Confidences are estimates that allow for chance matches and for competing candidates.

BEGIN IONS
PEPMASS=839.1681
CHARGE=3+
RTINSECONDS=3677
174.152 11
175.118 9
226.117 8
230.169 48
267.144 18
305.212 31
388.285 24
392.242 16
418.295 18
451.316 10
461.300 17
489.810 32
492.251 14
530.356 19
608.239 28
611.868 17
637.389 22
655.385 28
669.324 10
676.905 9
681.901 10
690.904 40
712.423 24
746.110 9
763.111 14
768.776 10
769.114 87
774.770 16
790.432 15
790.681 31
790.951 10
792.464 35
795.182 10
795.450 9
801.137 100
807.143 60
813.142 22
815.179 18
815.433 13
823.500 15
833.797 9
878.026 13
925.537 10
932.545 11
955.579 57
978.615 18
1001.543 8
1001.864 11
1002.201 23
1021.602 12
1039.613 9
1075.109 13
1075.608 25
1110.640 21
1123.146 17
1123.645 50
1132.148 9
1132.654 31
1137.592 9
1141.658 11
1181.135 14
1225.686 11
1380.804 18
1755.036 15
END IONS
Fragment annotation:
| m/z | ion |
|---|---|
| 451.316 | y(1) +K[TMTpro] |
| 611.868 | b(5)++ |
| 1380.804 | b(7) +GT |
| 690.904 | b(7)++ |
| 681.901 | b(7)-H2O++ |
| 305.212 | tag ion |
Rank 1: [TMTpro]-RK[TMTpro]NQSGTVFRPGQK[TMTpro] (confidence 0.60)
Neutral mass: 2514.482 Da

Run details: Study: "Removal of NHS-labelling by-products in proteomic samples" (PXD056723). Species in the dataset: Homo sapiens and Bos taurus. Sample details: strain: Expi293; material: cell line tryptic peptides; treatment: pooled quench conditions; extract: phosphopeptide enriched (Zr IMAC); pooled channels: Tris, hydroxylamine, methylamine quench. Enzyme: trypsin. Spectra from Orbitrap Ascend, fragmentation method HCD.